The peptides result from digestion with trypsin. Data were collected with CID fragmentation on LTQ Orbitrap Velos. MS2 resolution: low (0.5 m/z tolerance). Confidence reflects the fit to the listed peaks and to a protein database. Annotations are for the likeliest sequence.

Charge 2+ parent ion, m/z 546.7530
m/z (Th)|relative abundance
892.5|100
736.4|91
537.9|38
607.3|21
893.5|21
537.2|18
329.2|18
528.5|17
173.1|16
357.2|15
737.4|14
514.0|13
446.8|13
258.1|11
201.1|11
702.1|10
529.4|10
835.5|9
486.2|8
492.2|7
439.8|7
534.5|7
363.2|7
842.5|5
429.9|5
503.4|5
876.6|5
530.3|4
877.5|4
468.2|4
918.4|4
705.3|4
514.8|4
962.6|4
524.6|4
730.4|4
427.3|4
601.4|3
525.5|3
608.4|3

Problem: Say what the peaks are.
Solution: 363.2 = y3, 492.2 = y4, 607.3 = y5, 736.4 = y6, 835.5 = y7, 892.5 = y8, 446.8 = y8++, 503.4 = y9++, 201.1 = b2, 258.1 = b3, 357.2 = b4, 486.2 = b5, 601.4 = b6, 730.4 = b7, 918.4 = b9, 468.2 = b5-H2O, 173.1 = a2, 329.2 = a4, 537.9 = p-H2O++, 608.4 = y5 isotope, 737.4 = y6 isotope, 893.5 = y8 isotope

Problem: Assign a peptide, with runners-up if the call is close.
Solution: SLGVEDEGMR
Probability: 99%

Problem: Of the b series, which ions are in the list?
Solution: b2, b3, b4, b5, b6, b7 and b9.

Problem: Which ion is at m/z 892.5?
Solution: m/z 892.5: y8, the last 8 residues (GVEDEGMR), charge 1+.